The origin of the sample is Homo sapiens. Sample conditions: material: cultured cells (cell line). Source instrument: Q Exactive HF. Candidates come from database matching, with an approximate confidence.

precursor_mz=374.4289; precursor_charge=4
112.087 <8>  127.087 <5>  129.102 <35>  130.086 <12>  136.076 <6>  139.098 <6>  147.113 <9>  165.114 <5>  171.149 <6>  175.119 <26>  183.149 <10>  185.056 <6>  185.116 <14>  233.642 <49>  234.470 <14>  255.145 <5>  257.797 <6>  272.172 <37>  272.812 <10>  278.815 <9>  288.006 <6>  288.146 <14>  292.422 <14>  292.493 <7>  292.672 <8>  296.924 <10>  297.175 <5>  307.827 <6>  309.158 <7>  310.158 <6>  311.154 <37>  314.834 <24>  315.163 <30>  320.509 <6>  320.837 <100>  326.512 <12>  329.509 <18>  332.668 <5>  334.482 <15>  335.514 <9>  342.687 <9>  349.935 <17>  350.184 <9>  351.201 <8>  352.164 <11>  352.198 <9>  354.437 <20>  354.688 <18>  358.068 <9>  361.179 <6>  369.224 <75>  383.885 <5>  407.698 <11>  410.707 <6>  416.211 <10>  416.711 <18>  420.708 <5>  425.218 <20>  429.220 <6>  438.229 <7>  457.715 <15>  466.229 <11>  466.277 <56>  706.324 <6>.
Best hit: DDYRRRS(ph)PPPR
Chance of being right: 98%
Runners-up: none in contention
Modifications: phosphorylation on S7
Elemental formula: C59H96N23O21P
Monoisotopic mass: 1493.6889 Da
Precursor error: -1.6 ppm
Intensity explained: 35%
Organism: Homo sapiens
Precursor neutral mass: 1493.686 Da
Order not fixed by the main ion series: D1-R5
Peak labels:
| m/z | ion |
|---|---|
| 369.224 | y3+ |
| 466.277 | y4+ |
| 233.642 | y4++ |
| 272.172 | y2+ |
| 175.119 | y1+ |
| 349.935 | precursor-H3PO4++++ |
| 288.146 | b6+++ |
| 185.116 | y3++ |
| 466.229 | b7-H3PO4++ |
| 352.198 | y3-NH3+ |
| 350.184 | precursor-H3PO4++++ isotope |
| 112.087 | Imm-R-NH3 |
| 706.324 | b5+ |
| 136.076 | Imm-Y |
| 255.145 | y2-NH3+ |